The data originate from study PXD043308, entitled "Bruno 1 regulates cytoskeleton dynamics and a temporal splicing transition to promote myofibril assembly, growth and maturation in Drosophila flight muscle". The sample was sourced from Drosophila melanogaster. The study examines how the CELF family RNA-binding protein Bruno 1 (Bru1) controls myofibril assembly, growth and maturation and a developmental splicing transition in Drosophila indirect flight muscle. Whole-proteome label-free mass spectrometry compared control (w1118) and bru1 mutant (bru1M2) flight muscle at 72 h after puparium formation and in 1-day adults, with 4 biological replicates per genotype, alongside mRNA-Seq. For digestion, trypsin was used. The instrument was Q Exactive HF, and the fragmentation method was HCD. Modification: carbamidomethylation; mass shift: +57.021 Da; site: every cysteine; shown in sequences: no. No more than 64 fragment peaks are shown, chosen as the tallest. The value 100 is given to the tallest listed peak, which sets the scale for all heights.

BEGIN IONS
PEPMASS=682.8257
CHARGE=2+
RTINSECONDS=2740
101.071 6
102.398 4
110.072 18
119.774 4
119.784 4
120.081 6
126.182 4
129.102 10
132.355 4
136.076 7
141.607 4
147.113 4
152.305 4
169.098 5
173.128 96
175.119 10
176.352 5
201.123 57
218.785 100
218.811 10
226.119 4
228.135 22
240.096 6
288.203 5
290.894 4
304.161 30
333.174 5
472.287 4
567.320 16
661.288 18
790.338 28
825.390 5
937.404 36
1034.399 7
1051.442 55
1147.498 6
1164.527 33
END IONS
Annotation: 173.128 -> a2, 201.123 -> b2, 1051.442 -> y8, 937.404 -> y7, 1164.527 -> y9, 304.161 -> y2, 790.338 -> y6, 228.135 -> int. IN, 661.288 -> y5, 175.119 -> y1, 1147.498 -> y9-NH3, 120.081 -> immonium F, 101.071 -> immonium Q
Proposed sequence: TVINFEQNDER [99%]
Modified residues: none; Precursor error: +0.0 ppm; Backbone bonds with an ion: 7 of 10; Order not fixed by the main ion series: T1-V2, Q7-D9